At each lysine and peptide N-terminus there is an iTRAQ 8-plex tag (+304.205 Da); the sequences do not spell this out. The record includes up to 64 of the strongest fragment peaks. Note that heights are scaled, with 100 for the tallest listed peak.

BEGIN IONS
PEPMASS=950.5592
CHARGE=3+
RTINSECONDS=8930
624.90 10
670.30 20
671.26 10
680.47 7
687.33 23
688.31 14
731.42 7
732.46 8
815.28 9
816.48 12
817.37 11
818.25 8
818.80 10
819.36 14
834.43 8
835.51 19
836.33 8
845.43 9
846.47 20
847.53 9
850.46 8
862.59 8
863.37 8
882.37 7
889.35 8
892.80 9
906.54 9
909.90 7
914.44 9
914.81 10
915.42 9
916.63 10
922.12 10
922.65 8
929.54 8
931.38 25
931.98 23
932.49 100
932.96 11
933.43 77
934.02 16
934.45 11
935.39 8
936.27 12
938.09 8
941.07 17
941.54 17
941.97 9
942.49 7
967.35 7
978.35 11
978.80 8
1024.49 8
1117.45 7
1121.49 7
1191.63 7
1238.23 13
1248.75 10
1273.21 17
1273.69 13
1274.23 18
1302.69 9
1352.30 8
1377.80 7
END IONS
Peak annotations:
1191.63  y(8)
1248.75  y(9) +G
624.90  y(9)^2
1377.80  y(10) +E
916.63  b(7)-H2O
Peptide: ASAISVTVLNVIEGPVFRPGSK (weak)
Observed mass: 2848.656 Da

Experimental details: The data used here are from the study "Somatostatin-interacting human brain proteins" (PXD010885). Organism: Homo sapiens. Streptavidin bead capture with biotinylated SST baits, acidic elution, TCEP reduction, 4-vinylpyridine alkylation, trypsin digestion, iTRAQ 8-plex labelling, pooled; C18 or high pH fractionation; nanoLC C18 on Orbitrap Fusion, SPS-MS3 (CID MS2, HCD MS3). Experimental condition: material: brain frontal lobe extract; clinical group: non-dementia postmortem; extract: streptavidin affinity capture eluate with biotinylated somatostatin peptide baits; mixed baits: SST28, SST14, SST14Δ7–10 control. Protein cleavage by trypsin. Instrument: Orbitrap Fusion ETD; fragmentation: CID. The fragment scans are low resolution (about ±0.5 m/z).